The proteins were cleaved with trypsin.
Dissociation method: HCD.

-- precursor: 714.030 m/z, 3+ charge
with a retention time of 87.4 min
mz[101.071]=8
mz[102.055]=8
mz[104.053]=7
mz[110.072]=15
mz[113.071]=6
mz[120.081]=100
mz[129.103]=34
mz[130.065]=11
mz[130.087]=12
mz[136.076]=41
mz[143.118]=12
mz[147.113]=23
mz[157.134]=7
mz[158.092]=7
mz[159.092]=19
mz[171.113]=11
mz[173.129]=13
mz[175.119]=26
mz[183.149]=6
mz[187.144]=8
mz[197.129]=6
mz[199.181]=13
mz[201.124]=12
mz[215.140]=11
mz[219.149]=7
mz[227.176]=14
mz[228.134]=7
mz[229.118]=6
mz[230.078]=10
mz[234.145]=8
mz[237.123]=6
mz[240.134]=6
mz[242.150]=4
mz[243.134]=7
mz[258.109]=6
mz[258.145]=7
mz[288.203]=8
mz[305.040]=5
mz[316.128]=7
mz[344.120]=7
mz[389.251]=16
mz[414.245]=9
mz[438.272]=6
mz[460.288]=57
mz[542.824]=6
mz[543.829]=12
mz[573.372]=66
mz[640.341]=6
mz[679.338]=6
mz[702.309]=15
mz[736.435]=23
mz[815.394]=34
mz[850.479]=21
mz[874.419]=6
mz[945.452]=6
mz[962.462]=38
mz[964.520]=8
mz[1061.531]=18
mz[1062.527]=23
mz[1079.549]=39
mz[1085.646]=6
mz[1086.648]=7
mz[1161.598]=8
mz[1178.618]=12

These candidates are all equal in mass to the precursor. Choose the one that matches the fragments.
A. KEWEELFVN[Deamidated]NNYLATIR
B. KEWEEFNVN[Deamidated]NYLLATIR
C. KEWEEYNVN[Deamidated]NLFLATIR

The answer is KEWEELFVN[Deamidated]NNYLATIR, option A.

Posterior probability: 85%
Other possibilities: KEWEELFVNN[Deamidated]NYLATIR (prob. 15%)
Peak annotations, taking the likeliest candidate:
immonium E 102.055
immonium F 120.081
immonium Y 136.076
y1-NH3 158.092
immonium W 159.092
y1 175.119
int(TI-CO) 187.144
int(TI-H2O) 197.129
int(TI) 215.140
int(N[Deamidated]N) 230.078
b2-H2O 240.134
int(EL) 243.134
b2 258.145
y2 288.203
int(EW) 316.128
int(N[Deamidated]NN) 344.120
y3 389.251
y4 460.288
y5 573.372
b5 702.309
y6 736.435
b6 815.394
y7 850.479
b7 962.462
y8 964.520
b8 1061.531
y9-NH3 1062.527
y9 1079.549
y10-NH3 1161.598
y10 1178.618